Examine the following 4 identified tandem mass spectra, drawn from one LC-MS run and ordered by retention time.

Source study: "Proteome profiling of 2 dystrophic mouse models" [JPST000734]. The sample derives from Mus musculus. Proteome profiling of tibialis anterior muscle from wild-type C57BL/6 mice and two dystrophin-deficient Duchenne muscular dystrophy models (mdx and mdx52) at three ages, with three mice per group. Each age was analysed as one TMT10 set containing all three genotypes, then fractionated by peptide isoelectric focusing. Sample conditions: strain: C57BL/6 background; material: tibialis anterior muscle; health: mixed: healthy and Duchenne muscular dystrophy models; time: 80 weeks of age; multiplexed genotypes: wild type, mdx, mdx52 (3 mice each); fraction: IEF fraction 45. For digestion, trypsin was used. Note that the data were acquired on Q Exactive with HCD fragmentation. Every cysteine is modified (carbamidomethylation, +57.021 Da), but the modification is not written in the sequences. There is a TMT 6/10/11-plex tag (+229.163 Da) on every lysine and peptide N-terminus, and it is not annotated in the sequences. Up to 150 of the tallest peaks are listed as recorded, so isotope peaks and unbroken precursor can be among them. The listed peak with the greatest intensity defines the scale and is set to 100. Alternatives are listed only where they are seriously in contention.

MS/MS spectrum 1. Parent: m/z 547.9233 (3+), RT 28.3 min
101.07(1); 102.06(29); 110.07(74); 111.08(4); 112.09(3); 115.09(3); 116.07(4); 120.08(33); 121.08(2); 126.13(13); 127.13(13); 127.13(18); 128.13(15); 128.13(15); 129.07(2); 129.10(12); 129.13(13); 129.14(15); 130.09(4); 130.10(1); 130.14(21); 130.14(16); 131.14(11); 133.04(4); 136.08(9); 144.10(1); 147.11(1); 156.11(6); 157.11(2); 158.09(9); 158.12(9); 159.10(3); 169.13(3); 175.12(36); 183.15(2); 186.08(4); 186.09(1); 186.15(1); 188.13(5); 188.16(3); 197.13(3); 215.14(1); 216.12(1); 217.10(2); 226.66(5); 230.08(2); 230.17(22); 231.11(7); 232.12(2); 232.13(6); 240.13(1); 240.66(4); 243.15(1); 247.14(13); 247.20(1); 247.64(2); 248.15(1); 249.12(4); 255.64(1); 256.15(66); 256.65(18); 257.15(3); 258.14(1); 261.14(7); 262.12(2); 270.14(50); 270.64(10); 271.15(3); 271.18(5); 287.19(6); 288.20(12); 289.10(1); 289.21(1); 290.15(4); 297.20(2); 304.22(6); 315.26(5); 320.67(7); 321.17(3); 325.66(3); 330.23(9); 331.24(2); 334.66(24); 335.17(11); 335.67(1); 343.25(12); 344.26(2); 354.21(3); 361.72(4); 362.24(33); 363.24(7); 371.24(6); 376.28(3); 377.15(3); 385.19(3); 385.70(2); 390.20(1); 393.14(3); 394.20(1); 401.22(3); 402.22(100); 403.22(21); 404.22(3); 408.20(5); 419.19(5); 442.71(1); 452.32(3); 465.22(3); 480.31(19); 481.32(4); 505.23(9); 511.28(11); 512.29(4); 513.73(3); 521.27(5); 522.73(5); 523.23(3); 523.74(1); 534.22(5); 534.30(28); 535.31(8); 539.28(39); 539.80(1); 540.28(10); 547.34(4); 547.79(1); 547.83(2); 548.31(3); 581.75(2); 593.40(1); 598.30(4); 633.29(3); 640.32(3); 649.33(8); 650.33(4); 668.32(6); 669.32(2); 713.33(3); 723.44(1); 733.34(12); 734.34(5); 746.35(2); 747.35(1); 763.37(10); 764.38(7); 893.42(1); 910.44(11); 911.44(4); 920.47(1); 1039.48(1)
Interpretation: GDHEFNDYM[Oxidation]IR, 0.99
Elemental formula: C68[13C]4H105N18[15N]O23S
Backbone bonds with an ion: 9 of 10
Assigned peaks:
| m/z | ion |
|---|---|
| 102.06 | imm. E |
| 110.07 | imm. H |
| 111.08 | imm. H+i |
| 112.09 | imm. R-NH3 |
| 120.08 | imm. F |
| 121.08 | imm. F+i |
| 126.13 | reporter ion |
| 127.13 | reporter ion |
| 127.13 | reporter ion |
| 128.13 | reporter ion |
| 128.13 | reporter ion |
| 129.13 | reporter ion |
| 129.14 | reporter ion |
| 130.14 | reporter ion |
| 130.14 | reporter ion |
| 131.14 | reporter ion |
| 136.08 | imm. Y |
| 157.11 | y1-H2O |
| 158.09 | y1-NH3 |
| 175.12 | y1 |
| 230.08 | int ND |
| 230.17 | intact tag |
| 261.14 | b3-H2O^2 |
| 262.12 | int FN |
| 270.14 | b3^2 |
| 270.64 | b3^2+i |
| 271.15 | b3^2+2i |
| 271.18 | y2-NH3 |
| 287.19 | b1 |
| 288.20 | y2 |
| 289.21 | y2+i |
| 325.66 | b4-H2O^2 |
| 334.66 | b4^2 |
| 335.17 | b4^2+i |
| 335.67 | b4^2+2i |
| 371.24 | y3-CH4SO |
| 377.15 | int FND |
| 393.14 | int NDY |
| 402.22 | b2 |
| 403.22 | b2+i |
| 404.22 | b2+2i |
| 408.20 | b5^2 |
| 465.22 | b6^2 |
| 511.28 | a3 |
| 512.29 | a3+i |
| 513.73 | b7-H2O^2 |
| 521.27 | b3-H2O |
| 522.73 | b7^2 |
| 523.23 | b7^2+i |
| 523.74 | b7^2+2i |
| 534.30 | y4-CH4SO |
| 535.31 | y4-CH4SO+i |
| 539.28 | b3 |
| 540.28 | b3+i |
| 598.30 | y4 |
| 640.32 | a4 |
| 649.33 | y5-CH4SO |
| 650.33 | y5-CH4SO+i |
| 668.32 | b4 |
| 669.32 | b4+i |
| 713.33 | y5 |
| 763.37 | y6-CH4SO |
| 764.38 | y6-CH4SO+i |
| 910.44 | y7-CH4SO |
| 911.44 | y7-CH4SO+i |
Likely co-fragmented peptide: IHLECQVDEDR, charge 3, m/z 548.28; its peaks: y2 290.15, y3 419.19, b2 480.31, y4 534.22, b3 593.40, y5 633.29

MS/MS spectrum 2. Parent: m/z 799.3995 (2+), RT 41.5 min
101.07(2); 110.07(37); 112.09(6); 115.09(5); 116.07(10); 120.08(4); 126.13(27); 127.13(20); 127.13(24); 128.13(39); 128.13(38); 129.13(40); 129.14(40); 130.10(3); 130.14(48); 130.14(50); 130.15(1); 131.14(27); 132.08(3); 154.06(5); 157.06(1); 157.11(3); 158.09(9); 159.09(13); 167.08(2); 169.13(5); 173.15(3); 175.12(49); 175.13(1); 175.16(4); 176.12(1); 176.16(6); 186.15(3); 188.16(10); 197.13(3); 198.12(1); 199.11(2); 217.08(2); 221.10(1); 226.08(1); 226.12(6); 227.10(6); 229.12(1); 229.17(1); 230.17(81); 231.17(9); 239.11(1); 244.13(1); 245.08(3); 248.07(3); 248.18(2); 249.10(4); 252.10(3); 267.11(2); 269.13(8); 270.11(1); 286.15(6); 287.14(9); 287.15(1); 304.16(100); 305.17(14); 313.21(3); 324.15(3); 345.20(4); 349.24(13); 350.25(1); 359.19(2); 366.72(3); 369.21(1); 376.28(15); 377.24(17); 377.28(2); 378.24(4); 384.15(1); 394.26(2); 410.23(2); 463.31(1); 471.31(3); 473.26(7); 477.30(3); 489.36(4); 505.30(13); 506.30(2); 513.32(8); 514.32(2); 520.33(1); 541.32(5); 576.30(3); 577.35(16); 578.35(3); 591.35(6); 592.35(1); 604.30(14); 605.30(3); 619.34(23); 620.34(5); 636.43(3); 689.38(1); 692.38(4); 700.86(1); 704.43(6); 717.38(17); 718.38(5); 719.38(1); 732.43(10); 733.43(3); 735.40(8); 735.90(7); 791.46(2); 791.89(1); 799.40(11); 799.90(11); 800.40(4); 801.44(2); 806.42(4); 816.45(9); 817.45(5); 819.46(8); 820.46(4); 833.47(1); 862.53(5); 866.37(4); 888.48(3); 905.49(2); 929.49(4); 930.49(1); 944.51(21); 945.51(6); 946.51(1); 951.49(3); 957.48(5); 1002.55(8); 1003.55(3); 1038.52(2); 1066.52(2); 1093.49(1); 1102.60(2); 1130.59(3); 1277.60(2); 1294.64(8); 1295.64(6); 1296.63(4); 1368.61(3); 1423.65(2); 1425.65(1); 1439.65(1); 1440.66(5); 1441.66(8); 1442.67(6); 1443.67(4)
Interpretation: FQNLSCSLDER, 0.99
Elemental formula: C64[13C]4H109N18[15N]O23S
Backbone bonds with an ion: 8 of 10
Assigned peaks:
| m/z | ion |
|---|---|
| 101.07 | imm. Q |
| 112.09 | imm. R-NH3 |
| 120.08 | imm. F |
| 126.13 | reporter ion |
| 127.13 | reporter ion |
| 127.13 | reporter ion |
| 128.13 | reporter ion |
| 128.13 | reporter ion |
| 129.13 | reporter ion |
| 129.14 | reporter ion |
| 130.14 | reporter ion |
| 130.14 | reporter ion |
| 130.15 | reporter ion |
| 131.14 | reporter ion |
| 157.11 | y1-H2O |
| 158.09 | y1-NH3 |
| 175.12 | y1 |
| 176.12 | y1+i |
| 230.17 | intact tag |
| 231.17 | intact tag+i |
| 286.15 | y2-H2O |
| 287.14 | y2-NH3 |
| 304.16 | y2 |
| 305.17 | y2+i |
| 349.24 | a1 |
| 350.25 | a1+i |
| 377.24 | b1 |
| 378.24 | b1+i |
| 477.30 | a2 |
| 505.30 | b2 |
| 506.30 | b2+i |
| 591.35 | a3 |
| 592.35 | a3+i |
| 619.34 | b3 |
| 620.34 | b3+i |
| 704.43 | a4 |
| 732.43 | b4 |
| 733.43 | b4+i |
| 791.46 | a5 |
| 799.40 | precursor^2 |
| 799.90 | precursor^2+i |
| 800.40 | precursor^2+2i |
| 801.44 | b5-H2O |
| 819.46 | b5 |
| 820.46 | b5+i |
| 866.37 | y7 |
| 1038.52 | a7 |
| 1066.52 | b7 |
| 1093.49 | y9 |
| 1277.60 | b9-NH3 |
| 1294.64 | b9 |
| 1295.64 | b9+i |
| 1296.63 | b9+2i |
Likely co-fragmented peptide: DQMLVQWHEPVNDGGSK, charge 3, m/z 800.08; its peaks: y1 376.28, y2 463.31, b2 473.26, y3 520.33, y4 577.35, b3 604.30, y5 692.38, b4 717.38, y6 806.42, b5 816.45, y7 905.49, b6 944.51, y8 1002.55, b7 1130.59

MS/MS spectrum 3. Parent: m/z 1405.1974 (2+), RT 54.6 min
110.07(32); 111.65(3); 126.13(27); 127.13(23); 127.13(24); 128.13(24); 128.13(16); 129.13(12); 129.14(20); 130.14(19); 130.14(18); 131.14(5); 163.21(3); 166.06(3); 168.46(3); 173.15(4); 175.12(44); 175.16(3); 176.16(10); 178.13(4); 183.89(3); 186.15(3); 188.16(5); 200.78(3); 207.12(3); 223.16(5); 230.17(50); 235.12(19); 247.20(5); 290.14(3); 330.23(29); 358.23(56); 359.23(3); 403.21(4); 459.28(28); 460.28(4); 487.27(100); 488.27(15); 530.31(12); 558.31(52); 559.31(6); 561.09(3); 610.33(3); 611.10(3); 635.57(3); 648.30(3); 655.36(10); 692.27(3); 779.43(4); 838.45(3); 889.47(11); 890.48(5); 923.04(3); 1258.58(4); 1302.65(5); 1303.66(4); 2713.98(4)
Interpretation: QEAPPHIFSISDNAYQFMLTDR, 0.90
Elemental formula: C123[13C]4H190N31[15N]O38S
Backbone bonds with an ion: 8 of 21
Assigned peaks:
| m/z | ion |
|---|---|
| 110.07 | imm. H |
| 126.13 | reporter ion |
| 127.13 | reporter ion |
| 127.13 | reporter ion |
| 128.13 | reporter ion |
| 128.13 | reporter ion |
| 129.13 | reporter ion |
| 129.14 | reporter ion |
| 130.14 | reporter ion |
| 130.14 | reporter ion |
| 131.14 | reporter ion |
| 175.12 | y1 |
| 207.12 | int PH-CO |
| 230.17 | intact tag |
| 235.12 | int PH |
| 290.14 | y2 |
| 330.23 | a1 |
| 358.23 | b1 |
| 359.23 | b1+i |
| 403.21 | int APPH |
| 459.28 | a2 |
| 460.28 | a2+i |
| 487.27 | b2 |
| 488.27 | b2+i |
| 530.31 | a3 |
| 558.31 | b3 |
| 559.31 | b3+i |
| 655.36 | b4 |
| 889.47 | b6 |
| 890.48 | b6+i |
| 1258.58 | y10 |

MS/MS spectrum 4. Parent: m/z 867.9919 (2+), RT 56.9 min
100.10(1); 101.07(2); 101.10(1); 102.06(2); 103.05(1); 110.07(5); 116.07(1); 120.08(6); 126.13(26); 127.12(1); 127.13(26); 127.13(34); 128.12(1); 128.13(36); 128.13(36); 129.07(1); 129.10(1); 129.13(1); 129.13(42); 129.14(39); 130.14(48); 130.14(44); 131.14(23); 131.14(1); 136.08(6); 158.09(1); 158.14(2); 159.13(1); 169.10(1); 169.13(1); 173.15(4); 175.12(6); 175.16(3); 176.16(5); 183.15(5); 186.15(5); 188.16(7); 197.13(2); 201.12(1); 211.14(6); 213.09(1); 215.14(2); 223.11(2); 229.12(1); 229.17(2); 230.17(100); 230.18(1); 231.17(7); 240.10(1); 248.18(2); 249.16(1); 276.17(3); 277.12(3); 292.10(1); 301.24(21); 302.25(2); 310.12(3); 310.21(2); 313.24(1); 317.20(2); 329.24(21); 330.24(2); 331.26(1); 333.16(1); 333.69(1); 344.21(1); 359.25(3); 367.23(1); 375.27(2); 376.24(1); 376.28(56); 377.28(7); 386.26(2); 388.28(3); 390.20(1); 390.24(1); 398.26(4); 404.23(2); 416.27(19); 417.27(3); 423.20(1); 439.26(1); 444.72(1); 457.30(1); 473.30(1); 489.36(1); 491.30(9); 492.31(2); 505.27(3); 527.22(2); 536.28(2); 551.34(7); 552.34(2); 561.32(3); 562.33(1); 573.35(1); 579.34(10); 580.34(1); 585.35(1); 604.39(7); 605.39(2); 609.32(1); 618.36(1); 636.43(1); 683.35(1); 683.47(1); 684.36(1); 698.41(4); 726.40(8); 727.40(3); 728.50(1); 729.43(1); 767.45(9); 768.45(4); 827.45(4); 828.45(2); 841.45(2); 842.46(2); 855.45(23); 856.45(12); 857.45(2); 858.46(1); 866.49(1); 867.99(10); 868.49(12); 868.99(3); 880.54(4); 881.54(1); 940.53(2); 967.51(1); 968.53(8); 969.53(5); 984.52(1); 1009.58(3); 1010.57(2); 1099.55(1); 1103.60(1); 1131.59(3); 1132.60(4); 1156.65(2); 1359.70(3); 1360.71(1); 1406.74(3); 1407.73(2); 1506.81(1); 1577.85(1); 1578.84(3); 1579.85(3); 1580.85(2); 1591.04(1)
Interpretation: VSYFEIYLDK, 0.99
Elemental formula: C78[13C]8H129N13[15N]2O22
Backbone bonds with an ion: 9 of 9
Assigned peaks:
| m/z | ion |
|---|---|
| 102.06 | imm. E |
| 120.08 | imm. F |
| 126.13 | reporter ion |
| 127.12 | reporter ion |
| 127.13 | reporter ion |
| 127.13 | reporter ion |
| 128.12 | reporter ion |
| 128.13 | reporter ion |
| 128.13 | reporter ion |
| 129.13 | reporter ion |
| 129.13 | reporter ion |
| 129.14 | reporter ion |
| 130.14 | reporter ion |
| 130.14 | reporter ion |
| 131.14 | reporter ion |
| 131.14 | reporter ion |
| 136.08 | imm. Y |
| 201.12 | int LD-CO |
| 229.12 | int LD |
| 230.17 | intact tag |
| 231.17 | intact tag+i |
| 277.12 | int FE |
| 301.24 | a1 |
| 302.25 | a1+i |
| 329.24 | b1 |
| 330.24 | b1+i |
| 359.25 | y1-NH3 |
| 376.28 | y1 |
| 377.28 | y1+i |
| 388.28 | a2 |
| 390.20 | int FEI |
| 390.24 | int IYL |
| 398.26 | b2-H2O |
| 416.27 | b2 |
| 417.27 | b2+i |
| 473.30 | y2-H2O |
| 491.30 | y2 |
| 492.31 | y2+i |
| 527.22 | int SYFE |
| 551.34 | a3 |
| 552.34 | a3+i |
| 561.32 | b3-H2O |
| 562.33 | b3-H2O+i |
| 579.34 | b3 |
| 580.34 | b3+i |
| 604.39 | y3 |
| 605.39 | y3+i |
| 698.41 | a4 |
| 726.40 | b4 |
| 727.40 | b4+i |
| 767.45 | y4 |
| 768.45 | y4+i |
| 827.45 | a5 |
| 828.45 | a5+i |
| 855.45 | b5 |
| 856.45 | b5+i |
| 857.45 | b5+2i |
| 858.46 | b5+3i |
| 867.99 | precursor^2 |
| 868.49 | precursor^2+i |
| 868.99 | precursor^2+2i |
| 880.54 | y5 |
| 881.54 | y5+i |
| 940.53 | a6 |
| 968.53 | b6 |
| 969.53 | b6+i |
| 1009.58 | y6 |
| 1010.57 | y6+i |
| 1103.60 | a7 |
| 1131.59 | b7 |
| 1132.60 | b7+i |
| 1156.65 | y7 |
| 1359.70 | b9 |
| 1360.71 | b9+i |
| 1406.74 | y9 |
| 1407.73 | y9+i |